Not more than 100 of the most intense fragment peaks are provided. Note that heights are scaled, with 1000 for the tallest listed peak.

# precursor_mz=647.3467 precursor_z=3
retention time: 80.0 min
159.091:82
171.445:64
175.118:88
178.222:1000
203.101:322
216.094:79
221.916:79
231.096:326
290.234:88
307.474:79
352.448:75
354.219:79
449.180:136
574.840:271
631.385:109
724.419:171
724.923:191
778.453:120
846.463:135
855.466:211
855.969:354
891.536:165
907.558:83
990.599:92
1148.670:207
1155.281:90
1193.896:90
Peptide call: TEFDWLGTVLQAYLKR
Posterior probability: 99%
Alternatives: none found
Modifications: none | Molecular formula: C91H138N22O25 | Theoretical neutral mass: 1939.0203 Da | Precursor mass error: -1.1 ppm | Intensity explained: 62% | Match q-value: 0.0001 | Taxon: Mycolicibacterium smegmatis | Precursor neutral mass: 1939.018 Da
Matched peaks: 159.091: immonium W, 175.118: y1, 203.101: a2, 231.096: b2, 449.180: FDW internal, 574.840: y10²⁺, 631.385: y11²⁺, 724.419: y12²⁺, 724.923: y12²⁺+i, 778.453: y6, 846.463: y14-H2O²⁺, 855.466: y14²⁺, 855.969: y14²⁺+i, 891.536: y7, 990.599: y8, 1148.670: y10

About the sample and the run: This one is from Mycolicibacterium smegmatis. Digested with trypsin. Spectra were recorded on Orbitrap Fusion Lumos using HCD fragmentation.